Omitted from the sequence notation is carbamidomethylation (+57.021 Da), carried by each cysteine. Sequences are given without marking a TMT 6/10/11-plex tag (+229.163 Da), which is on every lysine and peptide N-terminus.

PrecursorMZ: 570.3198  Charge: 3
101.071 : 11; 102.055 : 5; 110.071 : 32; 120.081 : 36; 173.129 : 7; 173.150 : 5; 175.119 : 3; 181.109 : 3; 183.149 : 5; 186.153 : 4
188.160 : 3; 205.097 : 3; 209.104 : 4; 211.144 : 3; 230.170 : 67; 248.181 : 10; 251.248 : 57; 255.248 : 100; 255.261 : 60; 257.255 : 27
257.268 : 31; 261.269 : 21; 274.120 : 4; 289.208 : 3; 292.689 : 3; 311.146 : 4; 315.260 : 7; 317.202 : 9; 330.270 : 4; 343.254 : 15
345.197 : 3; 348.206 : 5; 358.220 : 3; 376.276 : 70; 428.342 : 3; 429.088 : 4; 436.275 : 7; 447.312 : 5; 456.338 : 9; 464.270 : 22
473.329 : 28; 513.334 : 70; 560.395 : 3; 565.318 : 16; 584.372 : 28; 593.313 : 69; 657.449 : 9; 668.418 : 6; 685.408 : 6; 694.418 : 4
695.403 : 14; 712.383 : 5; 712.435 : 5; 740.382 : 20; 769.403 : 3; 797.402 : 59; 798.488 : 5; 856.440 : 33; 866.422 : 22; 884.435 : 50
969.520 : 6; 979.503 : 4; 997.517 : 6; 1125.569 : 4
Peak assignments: 376.276: y1 +K, 513.334: y2 +H, 584.372: y3 +A, 292.689: y3++, 712.435: y4 +Q, 317.202: b1 +S, 464.270: b2 +F, 593.313: b3 +E, 740.382: b4 +F, 797.402: b5 +G, 884.435: b6 +S, 997.517: b7 +I, 1125.569: b8 +Q, 694.418: y4-H2O, 695.403: y4-NH3, 348.206: y4-NH3++, 866.422: b6-H2O, 979.503: b7-H2O, 289.208: a1, 436.275: a2, 565.318: a3, 712.383: a4, 769.403: a5, 856.440: a6, 969.520: a7, 181.109: internal AH-CO, 205.097: internal FG, 209.104: internal AH, 101.071: immonium Q, 102.055: immonium E, 110.071: immonium H, 120.081: immonium F, 230.170: cleaved tag
Top hit: SFEFGSIQAHK
P(correct): 99%
Modified residues: only the fixed ones
Formula: C73[13C]8H123N17[15N]2O21
Monoisotopic mass: 1707.9350 Da
Precursor error: +1.5 ppm
Intensity explained: 61%
Cleavages seen: 10 of 10
Species: Cyprinodon variegatus
Residues whose order the peaks leave open: none

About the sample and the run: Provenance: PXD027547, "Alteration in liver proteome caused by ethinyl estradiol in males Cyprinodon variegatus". Organism of origin: Cyprinodon variegatus. Proteins were subjected to digestion with trypsin. Data were collected on LTQ Orbitrap Elite.